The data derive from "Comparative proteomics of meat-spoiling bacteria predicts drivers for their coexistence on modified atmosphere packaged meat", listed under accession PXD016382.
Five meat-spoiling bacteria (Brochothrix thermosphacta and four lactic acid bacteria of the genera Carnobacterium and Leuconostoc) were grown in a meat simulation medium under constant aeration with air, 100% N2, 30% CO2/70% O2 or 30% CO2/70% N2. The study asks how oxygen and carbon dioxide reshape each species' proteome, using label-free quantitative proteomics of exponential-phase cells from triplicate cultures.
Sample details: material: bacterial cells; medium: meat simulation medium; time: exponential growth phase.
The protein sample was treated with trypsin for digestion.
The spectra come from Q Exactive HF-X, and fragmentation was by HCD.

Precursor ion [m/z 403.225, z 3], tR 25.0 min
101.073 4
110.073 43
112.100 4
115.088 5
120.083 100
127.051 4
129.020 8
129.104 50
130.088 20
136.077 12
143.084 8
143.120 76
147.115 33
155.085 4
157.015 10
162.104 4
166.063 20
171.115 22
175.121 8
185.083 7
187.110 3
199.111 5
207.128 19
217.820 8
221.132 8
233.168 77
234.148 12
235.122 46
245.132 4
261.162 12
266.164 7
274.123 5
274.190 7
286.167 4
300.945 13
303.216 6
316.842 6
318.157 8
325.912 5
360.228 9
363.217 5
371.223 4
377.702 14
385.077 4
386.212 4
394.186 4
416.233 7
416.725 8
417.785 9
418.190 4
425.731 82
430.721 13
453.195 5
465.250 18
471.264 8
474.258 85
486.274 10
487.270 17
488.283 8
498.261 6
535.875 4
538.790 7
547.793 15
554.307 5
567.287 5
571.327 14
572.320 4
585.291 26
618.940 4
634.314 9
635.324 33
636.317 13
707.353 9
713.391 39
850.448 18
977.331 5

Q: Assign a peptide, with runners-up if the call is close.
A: IFPHKSYTSK
Est. probability: 99%

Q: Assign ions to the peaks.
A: 147.12 y1 +K; 234.15 y2 +S; 498.26 y4 +YT; 585.29 y5 +S; 713.39 y6 +K; 850.45 y7 +H; 425.73 y7++; 474.26 y8++ +P; 547.79 y9++ +F; 261.16 b2 +IF; 129.10 y1-H2O; 130.09 y1-NH3; 567.29 y5-H2O; 416.73 y7-H2O++; 465.25 y8-H2O++; 538.79 y9-H2O++; 233.17 a2; 207.13 PH-CO internal; 235.12 PH internal; 245.13 FP internal; 266.16 HK internal; 363.22 PHK internal; 110.07 imm H; 120.08 imm F; 136.08 imm Y